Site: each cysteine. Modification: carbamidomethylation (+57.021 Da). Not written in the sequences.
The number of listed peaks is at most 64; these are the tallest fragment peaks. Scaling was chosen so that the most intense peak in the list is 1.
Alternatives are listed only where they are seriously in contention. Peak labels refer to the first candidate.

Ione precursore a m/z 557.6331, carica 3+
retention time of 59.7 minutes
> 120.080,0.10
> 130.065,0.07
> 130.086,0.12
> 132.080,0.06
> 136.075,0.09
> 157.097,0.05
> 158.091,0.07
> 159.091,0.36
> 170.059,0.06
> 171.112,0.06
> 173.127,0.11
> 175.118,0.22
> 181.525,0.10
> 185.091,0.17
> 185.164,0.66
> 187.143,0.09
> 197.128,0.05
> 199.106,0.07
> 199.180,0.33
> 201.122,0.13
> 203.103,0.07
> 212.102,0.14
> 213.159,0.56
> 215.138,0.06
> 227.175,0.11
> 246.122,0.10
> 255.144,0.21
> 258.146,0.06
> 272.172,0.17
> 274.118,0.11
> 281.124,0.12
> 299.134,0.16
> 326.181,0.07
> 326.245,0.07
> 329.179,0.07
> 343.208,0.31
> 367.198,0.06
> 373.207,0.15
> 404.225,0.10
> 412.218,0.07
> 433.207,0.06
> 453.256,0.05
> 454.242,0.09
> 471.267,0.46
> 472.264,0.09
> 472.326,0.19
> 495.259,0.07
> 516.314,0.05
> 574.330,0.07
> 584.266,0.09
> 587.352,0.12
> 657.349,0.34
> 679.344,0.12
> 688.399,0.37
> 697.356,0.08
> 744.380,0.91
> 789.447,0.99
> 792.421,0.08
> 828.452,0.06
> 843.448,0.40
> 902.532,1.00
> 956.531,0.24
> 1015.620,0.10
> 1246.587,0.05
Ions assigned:
175.118: y1
272.172: y2
343.208: y3
471.267: y4
657.349: y5
329.179: y5^2+
744.380: y6
843.448: y7
956.531: y8
203.103: b2
828.452: b8
158.091: y1-17
255.144: y2-17
326.181: y3-17
453.256: y4-18
454.242: y4-17
185.091: b2-18
584.266: b6-18
697.356: b7-18
281.124: int PNS-18
299.134: int PNS
326.245: int LLV
412.218: int PNSL
159.091: imm. W
Proposed peptides:
1. TTTPNSLLVSWQAPR (prob. 99%)
Modified residues: none
Calculated monoisotopic mass: 1669.8788 Da
Precursor error: -0.8 ppm
Matched intensity: 41%
Neutral mass: 1669.877 Da
Specificity: one end was not made by the enzyme
Order taken from the database: T3-L7

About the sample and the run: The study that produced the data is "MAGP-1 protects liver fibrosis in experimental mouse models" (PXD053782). The sample was prepared from Mus musculus. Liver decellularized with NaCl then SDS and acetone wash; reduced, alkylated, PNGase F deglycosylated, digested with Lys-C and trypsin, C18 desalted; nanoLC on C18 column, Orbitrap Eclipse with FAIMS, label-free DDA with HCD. Proteolysis was carried out with trypsin. MS/MS fragmentation: HCD.